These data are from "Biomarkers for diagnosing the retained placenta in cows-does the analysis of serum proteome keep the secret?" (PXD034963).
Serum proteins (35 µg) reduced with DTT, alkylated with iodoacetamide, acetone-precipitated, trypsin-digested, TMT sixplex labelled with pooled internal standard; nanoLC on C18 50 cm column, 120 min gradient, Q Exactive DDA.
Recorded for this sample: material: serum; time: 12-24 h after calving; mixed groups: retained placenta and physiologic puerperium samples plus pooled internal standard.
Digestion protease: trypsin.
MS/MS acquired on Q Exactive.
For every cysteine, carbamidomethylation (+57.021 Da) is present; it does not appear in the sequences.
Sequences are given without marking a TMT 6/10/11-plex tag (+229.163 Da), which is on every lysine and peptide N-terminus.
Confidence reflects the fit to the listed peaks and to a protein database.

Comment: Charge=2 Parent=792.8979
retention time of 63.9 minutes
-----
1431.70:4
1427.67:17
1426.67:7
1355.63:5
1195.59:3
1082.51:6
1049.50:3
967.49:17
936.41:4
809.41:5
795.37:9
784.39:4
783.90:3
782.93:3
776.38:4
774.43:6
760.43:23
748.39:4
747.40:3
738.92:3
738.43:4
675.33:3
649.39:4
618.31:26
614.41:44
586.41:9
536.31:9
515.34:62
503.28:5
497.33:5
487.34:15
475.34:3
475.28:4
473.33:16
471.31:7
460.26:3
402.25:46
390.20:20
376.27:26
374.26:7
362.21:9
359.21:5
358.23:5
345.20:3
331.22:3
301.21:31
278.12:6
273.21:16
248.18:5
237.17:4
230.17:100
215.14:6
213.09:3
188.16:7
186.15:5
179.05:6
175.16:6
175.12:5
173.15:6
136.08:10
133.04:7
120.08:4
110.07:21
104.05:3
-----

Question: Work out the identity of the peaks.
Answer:
  376.27 y1 +K
  536.31 y2 +C
  649.39 y3 +L
  809.41 y4 +C
  967.49 y6 +GT
  1082.51 y7 +D
  1195.59 y8 +I
  390.20 b1 +C
  503.28 b2 +I
  618.31 b3 +D
  675.33 b4 +G
  776.38 b5 +T
  936.41 b6 +C
  1049.50 b7 +L
  362.21 a1
  748.39 a5
  783.90 precursor-H2O++
  784.39 precursor-NH3++
  133.04 C(cam) immonium
  230.17 intact tag

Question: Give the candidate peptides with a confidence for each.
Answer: CIDGTCLCK
ID confidence: 99%

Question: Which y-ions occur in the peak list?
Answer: y1, y2, y3, y4, y6, y7 and y8.